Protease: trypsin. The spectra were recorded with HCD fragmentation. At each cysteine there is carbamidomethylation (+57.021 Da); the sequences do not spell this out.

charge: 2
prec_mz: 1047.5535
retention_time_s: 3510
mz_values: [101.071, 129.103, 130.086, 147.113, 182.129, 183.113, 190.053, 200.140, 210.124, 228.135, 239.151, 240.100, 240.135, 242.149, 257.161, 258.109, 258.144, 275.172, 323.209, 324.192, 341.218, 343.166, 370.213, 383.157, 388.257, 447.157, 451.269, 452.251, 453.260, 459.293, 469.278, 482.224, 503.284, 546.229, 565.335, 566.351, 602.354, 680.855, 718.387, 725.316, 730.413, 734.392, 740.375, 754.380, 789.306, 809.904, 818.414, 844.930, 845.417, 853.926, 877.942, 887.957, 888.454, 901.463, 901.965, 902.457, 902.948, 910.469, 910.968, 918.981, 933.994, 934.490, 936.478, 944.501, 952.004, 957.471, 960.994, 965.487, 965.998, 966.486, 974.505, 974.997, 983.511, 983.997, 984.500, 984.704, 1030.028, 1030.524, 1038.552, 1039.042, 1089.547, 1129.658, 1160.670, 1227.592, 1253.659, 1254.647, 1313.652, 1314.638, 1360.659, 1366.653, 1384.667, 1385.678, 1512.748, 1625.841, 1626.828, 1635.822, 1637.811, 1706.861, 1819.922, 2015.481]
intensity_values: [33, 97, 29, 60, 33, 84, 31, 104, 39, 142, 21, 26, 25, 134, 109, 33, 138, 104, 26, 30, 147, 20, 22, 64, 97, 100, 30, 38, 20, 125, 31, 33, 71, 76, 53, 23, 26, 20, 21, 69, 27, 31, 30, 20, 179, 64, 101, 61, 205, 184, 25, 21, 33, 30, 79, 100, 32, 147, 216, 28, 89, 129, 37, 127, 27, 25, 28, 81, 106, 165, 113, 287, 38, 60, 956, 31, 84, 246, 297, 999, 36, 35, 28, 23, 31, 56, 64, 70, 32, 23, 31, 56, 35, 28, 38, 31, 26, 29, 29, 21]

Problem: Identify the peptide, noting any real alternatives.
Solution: QVLQLQASHRESEEALQK
Probability correct: 0.99
Competing matches: nothing close

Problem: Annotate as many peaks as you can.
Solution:
y_1: 147.11
y_2: 275.17
y_3: 388.26
y_4: 459.29
y_9: 1089.55
y_11: 1313.65
y_12: 1384.67
y_13: 1512.75
y_14: 1625.84
y_16++: 933.99
y_17++: 983.51
b_2: 228.14
b_3: 341.22
b_4: 469.28
b_9++: 503.28
b_14: 1635.82
b_14++: 818.41
b_15: 1706.86
b_15++: 853.93
b_16: 1819.92
b_16++: 910.47
b_17++: 974.51
y_1-H2O: 129.10
y_1-NH3: 130.09
y_2-H2O: 257.16
y_2-NH3: 258.14
y_12-H2O: 1366.65
y_17-NH3++: 975.00
b_2-H2O: 210.12
b_3-H2O: 323.21
b_3-NH3: 324.19
b_4-H2O: 451.27
b_4-NH3: 452.25
b_5-NH3: 565.34
b_12-NH3++: 680.86
b_14-NH3++: 809.90
b_15-H2O++: 844.93
b_15-NH3++: 845.42
b_16-H2O++: 901.46
b_16-NH3++: 901.97
b_17-H2O++: 965.49
b_17-NH3++: 966.00
a_1: 101.07
a_2: 200.14
p-H2O++: 1038.55
p-NH3++: 1039.04
LQ internal: 242.15
QLQ internal: 370.21
b_16++ isotope: 910.97
y_16++ isotope: 934.49